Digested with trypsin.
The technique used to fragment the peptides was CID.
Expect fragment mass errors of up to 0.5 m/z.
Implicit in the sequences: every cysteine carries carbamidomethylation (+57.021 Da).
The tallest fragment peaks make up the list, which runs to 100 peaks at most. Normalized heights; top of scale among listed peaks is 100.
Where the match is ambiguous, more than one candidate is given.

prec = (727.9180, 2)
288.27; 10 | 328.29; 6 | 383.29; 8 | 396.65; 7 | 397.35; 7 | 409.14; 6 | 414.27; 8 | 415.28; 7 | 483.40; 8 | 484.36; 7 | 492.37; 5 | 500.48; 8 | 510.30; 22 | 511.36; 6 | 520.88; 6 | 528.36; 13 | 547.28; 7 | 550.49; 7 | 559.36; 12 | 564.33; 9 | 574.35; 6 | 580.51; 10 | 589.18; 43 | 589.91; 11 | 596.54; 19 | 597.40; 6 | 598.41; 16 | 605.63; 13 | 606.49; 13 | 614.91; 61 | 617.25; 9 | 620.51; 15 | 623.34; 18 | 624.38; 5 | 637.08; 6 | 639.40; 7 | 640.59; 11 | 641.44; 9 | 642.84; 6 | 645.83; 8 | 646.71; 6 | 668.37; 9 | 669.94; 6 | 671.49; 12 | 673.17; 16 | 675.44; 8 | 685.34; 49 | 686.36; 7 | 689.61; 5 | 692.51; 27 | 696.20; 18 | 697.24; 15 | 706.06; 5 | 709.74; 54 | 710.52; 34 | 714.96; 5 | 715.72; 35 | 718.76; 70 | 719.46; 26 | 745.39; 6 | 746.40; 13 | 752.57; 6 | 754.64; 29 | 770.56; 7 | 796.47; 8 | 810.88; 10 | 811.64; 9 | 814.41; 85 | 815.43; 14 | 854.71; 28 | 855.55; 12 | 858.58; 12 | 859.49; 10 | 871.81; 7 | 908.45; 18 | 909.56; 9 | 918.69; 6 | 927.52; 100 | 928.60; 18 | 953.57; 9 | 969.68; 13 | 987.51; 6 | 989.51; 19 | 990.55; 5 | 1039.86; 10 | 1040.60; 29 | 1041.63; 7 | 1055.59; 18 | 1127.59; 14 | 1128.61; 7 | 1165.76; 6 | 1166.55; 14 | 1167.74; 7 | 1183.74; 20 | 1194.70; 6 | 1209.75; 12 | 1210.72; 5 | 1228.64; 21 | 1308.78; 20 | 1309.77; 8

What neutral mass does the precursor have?
1453.821 Da, the result of (m/z minus 1.00728) times 2.

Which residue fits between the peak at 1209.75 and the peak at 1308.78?
It works out to 99.03, which fits valine (V) (residue mass 99.07).

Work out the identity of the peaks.
y3 = 383.29, y5 = 598.41, y6 = 685.34, y7 = 814.41, y8 = 927.52, y9 = 1040.60, y9++ = 520.88, y10 = 1127.59, y10++ = 564.33, y11 = 1228.64, y11++ = 614.91, y12++ = 671.49, b3 = 328.29, b4 = 415.28, b5 = 528.36, b7 = 770.56, b11 = 1209.75, b12 = 1308.78, y6-NH3 = 668.37, y7-H2O = 796.47, b4-H2O = 397.35, b5-H2O = 510.30, b6-H2O = 623.34, b7-H2O = 752.57, b9-H2O = 953.57, b10-NH3 = 1055.59, a5 = 500.48, parent-H2O++ = 718.76, b6-H2O M+1 = 624.38, y6 M+1 = 686.36, y7 M+1 = 815.43, y8 M+1 = 928.60, y9 M+1 = 1041.63, y10 M+1 = 1128.61, b12 M+1 = 1309.77

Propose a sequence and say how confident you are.
LLTSLLESNTHVK
Assignment confidence: very strong

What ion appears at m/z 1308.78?
Ion: b12. m/z: 1308.78. Corresponds to the first 12 residues (LLTSLLESNTHV), charge 1+.